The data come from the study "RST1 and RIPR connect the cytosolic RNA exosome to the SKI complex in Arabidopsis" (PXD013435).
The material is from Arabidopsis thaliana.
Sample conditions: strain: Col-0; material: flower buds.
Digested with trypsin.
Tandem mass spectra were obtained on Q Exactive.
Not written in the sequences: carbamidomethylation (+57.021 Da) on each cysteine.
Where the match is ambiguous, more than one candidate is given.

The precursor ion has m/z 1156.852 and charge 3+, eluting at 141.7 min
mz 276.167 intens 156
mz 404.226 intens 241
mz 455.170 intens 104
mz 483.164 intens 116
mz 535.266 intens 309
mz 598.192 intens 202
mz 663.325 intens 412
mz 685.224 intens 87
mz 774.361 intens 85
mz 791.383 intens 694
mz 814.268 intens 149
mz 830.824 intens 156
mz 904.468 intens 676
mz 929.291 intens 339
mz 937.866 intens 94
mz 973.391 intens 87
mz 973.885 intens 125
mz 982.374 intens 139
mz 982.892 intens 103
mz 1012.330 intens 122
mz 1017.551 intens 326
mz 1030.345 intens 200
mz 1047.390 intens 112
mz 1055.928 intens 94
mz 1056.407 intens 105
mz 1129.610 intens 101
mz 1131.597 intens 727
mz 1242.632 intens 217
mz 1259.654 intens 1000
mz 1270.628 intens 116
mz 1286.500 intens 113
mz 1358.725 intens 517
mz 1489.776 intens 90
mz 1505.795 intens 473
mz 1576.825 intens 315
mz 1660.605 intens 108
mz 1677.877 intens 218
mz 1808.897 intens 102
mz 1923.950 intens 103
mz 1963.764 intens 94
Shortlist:
1) [+42.0106]-MDGHDSEDTKQSTADMTAFVQNLLQQMQTR - 99%
PTMs: acetylation on the N-terminus
Elemental formula: C141H226N42O54S3
Theoretical neutral mass: 3467.5392 Da
Cleavages seen: 22 of 29
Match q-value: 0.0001
Residues the ladder does not order: M1-H4, K10-Q11, S12-A14, T29-R30
Explained peaks:
| m/z | ion |
|---|---|
| 276.17 | y2 |
| 404.23 | y3 |
| 455.17 | a4 |
| 483.16 | b4 |
| 535.27 | y4 |
| 598.19 | b5 |
| 663.33 | y5 |
| 685.22 | b6 |
| 774.36 | y6-NH3 |
| 791.38 | y6 |
| 814.27 | b7 |
| 830.82 | b15++ |
| 904.47 | y7 |
| 929.29 | b8 |
| 937.87 | b17-H2O++ |
| 973.39 | b18-H2O++ |
| 973.89 | b18-NH3++ |
| 1012.33 | b9-H2O |
| 1017.55 | y8 |
| 1030.35 | b9 |
| 1055.93 | b19++ |
| 1131.60 | y9 |
| 1242.63 | y10-NH3 |
| 1259.65 | y10 |
| 1270.63 | y22++ |
| 1286.50 | b11 |
| 1358.73 | y11 |
| 1505.80 | y12 |
| 1576.83 | y13 |
| 1677.88 | y14 |
| 1808.90 | y15 |
| 1923.95 | y16 |
| 1963.76 | b18 |